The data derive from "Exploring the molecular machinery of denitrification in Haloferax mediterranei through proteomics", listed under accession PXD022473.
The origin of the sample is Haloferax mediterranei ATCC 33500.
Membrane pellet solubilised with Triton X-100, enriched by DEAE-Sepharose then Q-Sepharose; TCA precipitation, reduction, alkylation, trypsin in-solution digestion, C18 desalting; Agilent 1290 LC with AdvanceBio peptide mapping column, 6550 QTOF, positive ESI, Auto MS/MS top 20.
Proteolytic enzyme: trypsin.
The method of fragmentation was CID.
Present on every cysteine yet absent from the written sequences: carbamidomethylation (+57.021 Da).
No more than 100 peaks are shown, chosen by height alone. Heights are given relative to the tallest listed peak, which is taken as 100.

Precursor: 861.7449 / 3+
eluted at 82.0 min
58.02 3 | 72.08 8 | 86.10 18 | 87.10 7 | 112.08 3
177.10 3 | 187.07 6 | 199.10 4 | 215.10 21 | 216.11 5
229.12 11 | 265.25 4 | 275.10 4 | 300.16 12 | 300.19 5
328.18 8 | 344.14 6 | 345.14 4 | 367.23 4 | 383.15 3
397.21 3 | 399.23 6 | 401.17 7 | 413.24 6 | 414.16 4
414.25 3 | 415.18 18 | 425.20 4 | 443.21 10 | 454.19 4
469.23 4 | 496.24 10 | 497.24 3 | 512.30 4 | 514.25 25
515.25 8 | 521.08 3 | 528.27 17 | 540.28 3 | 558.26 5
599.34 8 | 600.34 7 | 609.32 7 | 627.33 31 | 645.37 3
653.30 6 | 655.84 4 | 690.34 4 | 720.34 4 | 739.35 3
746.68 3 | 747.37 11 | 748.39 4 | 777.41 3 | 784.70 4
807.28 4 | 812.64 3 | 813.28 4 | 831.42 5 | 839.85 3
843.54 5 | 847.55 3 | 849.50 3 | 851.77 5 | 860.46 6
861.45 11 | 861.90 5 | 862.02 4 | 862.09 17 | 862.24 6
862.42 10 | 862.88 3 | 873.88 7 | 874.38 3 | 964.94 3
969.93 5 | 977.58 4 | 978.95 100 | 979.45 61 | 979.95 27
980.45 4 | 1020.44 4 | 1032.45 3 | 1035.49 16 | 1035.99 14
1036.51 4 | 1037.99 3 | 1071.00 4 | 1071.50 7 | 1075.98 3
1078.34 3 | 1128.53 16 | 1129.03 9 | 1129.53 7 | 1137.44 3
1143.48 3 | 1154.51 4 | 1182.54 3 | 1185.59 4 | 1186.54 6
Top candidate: VDIDALPITESDDSDHLPAAEGFR [probable]
Chemical formula: C111H171N29O42 | Mass error: -0.3 ppm | Matched intensity: 66% | Backbone bonds with an ion: 7 of 23 | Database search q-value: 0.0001 | Protein's organism: Haloferax mediterranei | Neutral mass: 2582.213 Da
Identified fragments: imm. V = 72.08; imm. L/I = 86.10; int(DA) = 187.07; b2 = 215.10; int(DI) = 229.12; int(IDA) = 300.16; a3 = 300.19; b3 = 328.18; int(DID) = 344.14; int(DALP) = 397.21; int(IDAL) = 413.24; int(DIDA) = 415.18; b4-H2O = 425.20; b4 = 443.21; b5-H2O = 496.24; b5-H2O 13C = 497.24; b5 = 514.25; b5 13C = 515.25; int(PITES) = 528.27; a6 = 599.34; b6-H2O = 609.32; b6 = 627.33; y7 = 747.37; y16++ = 873.88; y16++ 13C = 874.38; y18-H2O++ = 969.93; y18++ = 978.95; y18++ 13C = 979.45; y18++ 13C2 = 979.95; y18++ 13C3 = 980.45; y19++ = 1035.49; y19++ 13C = 1035.99; y20++ = 1071.00; y20++ 13C = 1071.50; y21++ = 1128.53; y21++ 13C = 1129.03; y21++ 13C2 = 1129.53; y11-NH3 = 1182.54